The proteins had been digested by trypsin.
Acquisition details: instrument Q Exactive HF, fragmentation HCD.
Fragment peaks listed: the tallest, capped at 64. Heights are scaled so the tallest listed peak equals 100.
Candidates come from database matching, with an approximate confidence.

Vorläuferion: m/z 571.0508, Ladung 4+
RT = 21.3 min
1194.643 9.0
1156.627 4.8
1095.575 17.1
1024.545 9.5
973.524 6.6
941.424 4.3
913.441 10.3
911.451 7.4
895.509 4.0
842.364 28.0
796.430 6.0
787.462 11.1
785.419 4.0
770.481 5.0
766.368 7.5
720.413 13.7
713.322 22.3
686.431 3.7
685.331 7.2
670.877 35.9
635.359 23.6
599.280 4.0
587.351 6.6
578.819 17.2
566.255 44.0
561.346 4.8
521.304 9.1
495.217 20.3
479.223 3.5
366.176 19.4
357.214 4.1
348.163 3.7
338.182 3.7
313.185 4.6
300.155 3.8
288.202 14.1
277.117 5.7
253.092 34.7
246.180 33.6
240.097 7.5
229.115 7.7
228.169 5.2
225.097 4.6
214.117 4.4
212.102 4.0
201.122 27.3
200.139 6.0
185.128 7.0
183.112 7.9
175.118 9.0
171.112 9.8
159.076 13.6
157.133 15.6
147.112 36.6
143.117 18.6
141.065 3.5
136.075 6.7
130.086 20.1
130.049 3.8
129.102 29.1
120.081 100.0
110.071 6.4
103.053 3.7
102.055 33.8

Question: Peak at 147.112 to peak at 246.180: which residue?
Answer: Subtraction gives 99.068, which matches the residue mass of valine (V) (99.068).

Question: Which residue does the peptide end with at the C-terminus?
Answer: Residue: lysine (K).

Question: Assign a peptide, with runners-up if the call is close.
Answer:
  DHLEAFEVALDNVRPTVEVK - 0.99

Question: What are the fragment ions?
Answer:
102.06 → imm E
110.07 → imm H
120.08 → imm F
129.10 → y1-H2O
130.09 → y1-NH3
143.12 → internal-VA-CO
147.11 → y1
157.13 → internal-AL-CO
171.11 → internal-VA
183.11 → internal-TV-H2O
185.13 → internal-AL
201.12 → internal-TV
214.12 → internal-NV
225.10 → a2
228.17 → y2-H2O
229.12 → internal-EV
246.18 → y2
253.09 → b2
277.12 → internal-FE
300.16 → internal-EVA
338.18 → a3
348.16 → b3-H2O
357.21 → y3-H2O
366.18 → b3
495.22 → b4
521.30 → y9(2+)
566.26 → b5
578.82 → y10(2+)
635.36 → y11(2+)
670.88 → y12(2+)
685.33 → a6
713.32 → b6
720.41 → y13(2+)
842.36 → b7
913.44 → a8
941.42 → b8
1156.63 → y10